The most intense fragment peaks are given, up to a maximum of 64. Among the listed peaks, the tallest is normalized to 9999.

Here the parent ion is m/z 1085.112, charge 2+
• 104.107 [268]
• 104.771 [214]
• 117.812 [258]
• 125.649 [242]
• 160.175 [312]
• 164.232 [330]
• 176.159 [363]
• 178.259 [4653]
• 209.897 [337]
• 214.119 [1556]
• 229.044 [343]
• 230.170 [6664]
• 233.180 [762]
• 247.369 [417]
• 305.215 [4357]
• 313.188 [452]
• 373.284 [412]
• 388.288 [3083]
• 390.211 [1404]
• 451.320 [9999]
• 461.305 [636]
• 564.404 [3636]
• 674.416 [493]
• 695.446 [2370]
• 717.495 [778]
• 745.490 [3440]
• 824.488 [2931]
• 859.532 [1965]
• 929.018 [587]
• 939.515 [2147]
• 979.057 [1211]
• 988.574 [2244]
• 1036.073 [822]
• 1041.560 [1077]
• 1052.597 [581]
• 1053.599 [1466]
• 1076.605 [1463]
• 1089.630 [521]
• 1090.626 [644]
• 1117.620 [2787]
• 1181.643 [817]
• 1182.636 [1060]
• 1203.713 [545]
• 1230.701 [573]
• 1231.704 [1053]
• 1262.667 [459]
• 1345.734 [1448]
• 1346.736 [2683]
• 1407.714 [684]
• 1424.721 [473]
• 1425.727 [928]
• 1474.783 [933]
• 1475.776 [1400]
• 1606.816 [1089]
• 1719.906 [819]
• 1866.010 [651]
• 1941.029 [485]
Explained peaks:
mz,ion
214.119,b2
305.215,tag ion
313.188,b3
451.320,y1
564.404,y2
695.446,y3
717.495,a4
745.490,b4
824.488,y4
859.532,b5
929.018,y10++
939.515,y5
988.574,b6
1052.597,y6
1076.605,parent-NH3++
1089.630,a7
1090.626,a7 13C
1117.620,b7
1181.643,y7
1182.636,y7 13C
1230.701,b8
1345.734,b9
1424.721,y9
1474.783,b10
1475.776,b10 13C
Suggested sequence: VNVK(+304.21)NEEIDEMIK(+304.21) (prob. 0.99)
Elemental formula: C82[13C]14H163N19[15N]4O30S
Theoretical neutral mass: 2168.2008 Da
From protein: Myosin regulatory light chain 2, ventricular/cardiac muscle isoform (Myl2, P51667)
Residues: 59-71
Neutral mass: 2168.209 Da
Order not fixed by the main ion series: V1-N2

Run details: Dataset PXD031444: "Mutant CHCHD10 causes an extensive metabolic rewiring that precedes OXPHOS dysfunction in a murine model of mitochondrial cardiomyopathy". In terms of species, the sample is from Mus musculus. Sample conditions: material: heart. The sample was digested using trypsin. MS instrument: Orbitrap Fusion Lumos | fragmentation: HCD.